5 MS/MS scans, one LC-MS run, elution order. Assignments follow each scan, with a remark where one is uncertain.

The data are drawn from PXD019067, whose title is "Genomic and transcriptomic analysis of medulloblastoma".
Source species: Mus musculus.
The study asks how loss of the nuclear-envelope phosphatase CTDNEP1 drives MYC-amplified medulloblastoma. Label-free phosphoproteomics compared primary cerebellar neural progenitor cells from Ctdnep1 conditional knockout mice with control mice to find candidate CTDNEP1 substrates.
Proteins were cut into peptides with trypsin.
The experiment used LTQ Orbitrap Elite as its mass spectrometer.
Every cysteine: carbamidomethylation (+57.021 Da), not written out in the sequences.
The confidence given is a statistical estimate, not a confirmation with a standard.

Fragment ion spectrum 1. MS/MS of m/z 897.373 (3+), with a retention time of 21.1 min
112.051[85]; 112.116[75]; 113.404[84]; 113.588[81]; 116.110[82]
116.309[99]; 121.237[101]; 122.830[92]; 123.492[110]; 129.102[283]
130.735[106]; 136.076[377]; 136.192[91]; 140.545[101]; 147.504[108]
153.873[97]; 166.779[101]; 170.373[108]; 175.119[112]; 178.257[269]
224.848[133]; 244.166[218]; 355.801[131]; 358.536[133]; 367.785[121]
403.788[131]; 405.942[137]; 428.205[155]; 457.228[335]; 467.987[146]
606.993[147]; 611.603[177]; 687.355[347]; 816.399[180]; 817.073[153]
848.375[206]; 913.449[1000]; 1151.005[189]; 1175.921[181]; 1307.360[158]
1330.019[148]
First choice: YQNSESGEKNEGS[Phospho]ESAPEGQAQQR (very low, 20%); YQNSESGEKNEGSES[Phospho]APEGQAQQR (very low, 20%); YQNS[Phospho]ESGEKNEGSESAPEGQAQQR (very low, 15%); YQNSES[Phospho]GEKNEGSESAPEGQAQQR (very low, 10%); other (very low, 35%)
Explained peaks, taking the likeliest candidate:
136.076,imm Y
175.119,y1
457.228,y8(2+)
687.355,y6
816.399,y7
913.449,y8
1151.005,y22-H3PO4(2+)

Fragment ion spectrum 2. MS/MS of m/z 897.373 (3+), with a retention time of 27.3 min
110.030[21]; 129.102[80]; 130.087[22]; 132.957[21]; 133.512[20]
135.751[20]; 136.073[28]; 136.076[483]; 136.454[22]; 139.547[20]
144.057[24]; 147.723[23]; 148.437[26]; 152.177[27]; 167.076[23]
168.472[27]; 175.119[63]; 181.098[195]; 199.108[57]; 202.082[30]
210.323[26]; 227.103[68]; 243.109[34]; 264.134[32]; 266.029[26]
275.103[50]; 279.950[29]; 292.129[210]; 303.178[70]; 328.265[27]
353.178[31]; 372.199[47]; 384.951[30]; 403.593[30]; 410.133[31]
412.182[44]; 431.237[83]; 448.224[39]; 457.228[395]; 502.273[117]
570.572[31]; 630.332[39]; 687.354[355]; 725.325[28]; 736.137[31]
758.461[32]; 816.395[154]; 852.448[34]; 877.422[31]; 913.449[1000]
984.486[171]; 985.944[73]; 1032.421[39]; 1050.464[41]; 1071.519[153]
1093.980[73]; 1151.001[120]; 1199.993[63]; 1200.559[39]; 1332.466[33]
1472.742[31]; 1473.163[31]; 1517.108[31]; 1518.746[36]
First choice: YQNSESGEKNEGS[Phospho]ESAPEGQAQQR (low, 55%); YQNSES[Phospho]GEKNEGSESAPEGQAQQR (low, 45%)
Explained peaks, taking the likeliest candidate:
136.076,imm Y
175.119,y1
199.108,internal-PE-CO
202.082,internal-NS
227.103,internal-PE
243.109,internal-QN
264.134,a2
275.103,b2-NH3
292.129,b2
303.178,y2
412.182,internal-PEGQ
431.237,y3
448.224,y8-H2O(2+)
457.228,y8(2+)
502.273,y4
630.332,y5
687.354,y6
816.395,y7
913.449,y8
984.486,y9
985.944,y19-H3PO4(2+)
1050.464,y20-H3PO4(2+)
1071.519,y10
1093.980,y21-H3PO4(2+)
1151.001,y22-H3PO4(2+)
1199.993,y22(2+)
1200.559,y11

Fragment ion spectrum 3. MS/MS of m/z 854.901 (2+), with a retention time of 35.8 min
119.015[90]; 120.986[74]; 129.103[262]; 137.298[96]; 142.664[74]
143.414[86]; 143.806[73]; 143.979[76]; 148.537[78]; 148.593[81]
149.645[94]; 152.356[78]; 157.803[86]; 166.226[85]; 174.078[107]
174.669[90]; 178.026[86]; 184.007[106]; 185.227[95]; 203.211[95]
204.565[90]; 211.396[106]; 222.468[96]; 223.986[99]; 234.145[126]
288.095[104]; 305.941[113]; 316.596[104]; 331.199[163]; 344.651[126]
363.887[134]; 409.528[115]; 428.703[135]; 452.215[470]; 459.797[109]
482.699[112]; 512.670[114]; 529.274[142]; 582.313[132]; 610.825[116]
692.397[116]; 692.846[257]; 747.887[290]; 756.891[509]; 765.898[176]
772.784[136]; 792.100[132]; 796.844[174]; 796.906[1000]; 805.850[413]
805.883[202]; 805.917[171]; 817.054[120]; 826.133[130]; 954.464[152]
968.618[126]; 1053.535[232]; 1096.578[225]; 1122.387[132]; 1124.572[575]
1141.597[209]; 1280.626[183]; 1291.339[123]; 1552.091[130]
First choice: ATAERPGEAAVASS[Phospho]PSK (medium, 75%); ATAERPGEAAVAS[Phospho]SPSK (very low, 15%)
Explained peaks, taking the likeliest candidate:
129.103,y1-H2O
234.145,y2
331.199,y3
529.274,b5
805.917,p-H3PO4(2+)
954.464,b10
1053.535,b11
1096.578,a12
1124.572,b12
1280.626,b14-H3PO4

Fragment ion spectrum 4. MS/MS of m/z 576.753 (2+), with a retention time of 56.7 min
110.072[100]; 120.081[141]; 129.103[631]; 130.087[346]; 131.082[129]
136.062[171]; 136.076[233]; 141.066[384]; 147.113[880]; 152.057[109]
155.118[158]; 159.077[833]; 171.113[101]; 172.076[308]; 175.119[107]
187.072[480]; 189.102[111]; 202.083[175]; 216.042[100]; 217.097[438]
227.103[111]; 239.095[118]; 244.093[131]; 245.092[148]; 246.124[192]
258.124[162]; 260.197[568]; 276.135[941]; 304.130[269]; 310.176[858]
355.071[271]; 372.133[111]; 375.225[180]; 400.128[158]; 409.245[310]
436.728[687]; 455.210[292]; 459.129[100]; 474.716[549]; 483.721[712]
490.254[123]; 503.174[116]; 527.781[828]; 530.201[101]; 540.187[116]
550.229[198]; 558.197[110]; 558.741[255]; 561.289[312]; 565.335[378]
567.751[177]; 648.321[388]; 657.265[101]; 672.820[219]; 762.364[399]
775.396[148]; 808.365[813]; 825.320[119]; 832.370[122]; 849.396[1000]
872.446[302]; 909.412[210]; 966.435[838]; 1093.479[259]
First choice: GEGTY[Phospho]GVVYK (high, 99%)
Explained peaks:
129.103,y1-H2O
130.087,y1-NH3
136.076,imm Y
147.113,y1
159.077,a2
187.072,b2
216.042,imm Y(ph)
244.093,b3
310.176,y2
400.128,internal-Y[Phospho]GV
409.245,y3
455.210,y7(2+)
459.129,internal-GTY[Phospho]G
474.716,y8-H2O(2+)
483.721,y8(2+)
565.335,y5
567.751,p-H2O(2+)
808.365,y6
825.320,b8-H2O
909.412,y7
966.435,y8

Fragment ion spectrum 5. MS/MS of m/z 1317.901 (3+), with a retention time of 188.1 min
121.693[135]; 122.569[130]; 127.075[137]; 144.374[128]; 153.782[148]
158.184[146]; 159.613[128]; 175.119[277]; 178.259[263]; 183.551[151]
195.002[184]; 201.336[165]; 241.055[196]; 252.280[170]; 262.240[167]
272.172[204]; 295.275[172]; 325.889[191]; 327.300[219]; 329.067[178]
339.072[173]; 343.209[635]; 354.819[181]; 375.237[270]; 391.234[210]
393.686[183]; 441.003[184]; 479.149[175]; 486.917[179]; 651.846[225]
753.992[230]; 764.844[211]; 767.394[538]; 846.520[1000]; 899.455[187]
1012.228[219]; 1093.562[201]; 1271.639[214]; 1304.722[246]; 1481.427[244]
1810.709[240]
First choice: TASEPPLAPPVS[Phospho]EEEDEEEEEEEDDNEPPPVIAPR (low, 60%); other (low, 40%)
Explained peaks:
175.119,y1
272.172,y2
343.209,y3
375.237,y7(2+)
391.234,internal-PPPV
767.394,b8
846.520,y8